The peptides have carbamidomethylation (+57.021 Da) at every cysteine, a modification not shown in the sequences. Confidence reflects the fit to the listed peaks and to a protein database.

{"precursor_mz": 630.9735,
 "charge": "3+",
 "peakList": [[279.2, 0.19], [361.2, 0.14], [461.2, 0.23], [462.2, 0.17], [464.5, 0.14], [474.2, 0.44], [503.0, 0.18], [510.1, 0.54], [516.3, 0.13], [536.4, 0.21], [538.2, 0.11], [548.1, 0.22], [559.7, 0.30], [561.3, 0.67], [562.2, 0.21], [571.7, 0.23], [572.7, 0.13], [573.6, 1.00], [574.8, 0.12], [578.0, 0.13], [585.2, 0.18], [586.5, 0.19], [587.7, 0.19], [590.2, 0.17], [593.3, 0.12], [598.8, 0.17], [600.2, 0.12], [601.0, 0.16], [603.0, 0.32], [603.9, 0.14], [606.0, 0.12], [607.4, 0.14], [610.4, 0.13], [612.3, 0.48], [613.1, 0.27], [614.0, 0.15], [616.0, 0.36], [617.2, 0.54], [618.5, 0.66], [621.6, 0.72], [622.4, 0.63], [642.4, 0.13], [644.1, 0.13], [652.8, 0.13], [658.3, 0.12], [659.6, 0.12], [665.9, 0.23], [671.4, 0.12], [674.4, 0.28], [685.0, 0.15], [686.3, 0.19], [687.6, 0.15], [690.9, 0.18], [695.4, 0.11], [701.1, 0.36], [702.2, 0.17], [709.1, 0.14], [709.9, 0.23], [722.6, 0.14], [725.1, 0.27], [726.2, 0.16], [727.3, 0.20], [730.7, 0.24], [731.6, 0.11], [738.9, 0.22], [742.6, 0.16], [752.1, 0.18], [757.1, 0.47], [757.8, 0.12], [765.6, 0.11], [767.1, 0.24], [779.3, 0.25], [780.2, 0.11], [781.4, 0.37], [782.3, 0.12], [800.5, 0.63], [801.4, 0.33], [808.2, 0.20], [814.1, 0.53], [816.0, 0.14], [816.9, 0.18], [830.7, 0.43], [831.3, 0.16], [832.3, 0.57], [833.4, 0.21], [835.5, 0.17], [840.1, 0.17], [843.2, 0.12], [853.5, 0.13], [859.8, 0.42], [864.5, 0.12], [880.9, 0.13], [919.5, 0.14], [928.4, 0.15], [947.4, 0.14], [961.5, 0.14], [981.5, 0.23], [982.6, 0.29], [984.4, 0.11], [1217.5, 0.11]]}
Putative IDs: {"FVEFYGQGMSALSLADR": "90%"}
Elemental formula: C85H127N21O26S
Error: +0.3 ppm
Explained intensity: 20%
Neutral mass: 1889.899 Da
Order not fixed by the main ion series: F1-F4, G6-G8, A15-R17
Peak assignments:
361.2	y3
474.2	y4
561.3	y5
562.2	y5 M+1
573.6	b10(2+)
665.9	b12(2+)
674.4	y6
685.0	y13(2+)
686.3	b5
757.1	b14-H2O(2+)
832.3	y8
833.4	y8 M+1
928.4	b8
1217.5	b11

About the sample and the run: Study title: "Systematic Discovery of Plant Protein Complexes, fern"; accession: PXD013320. This sample is of Ceratopteris richardii origin. Conditions of this sample: run type: fraction series; material: frond extract; extract: native extract, size exclusion chromatography. Proteins were proteolysed with trypsin. MS instrument: Orbitrap Fusion. Expect fragment mass errors of up to 0.5 m/z.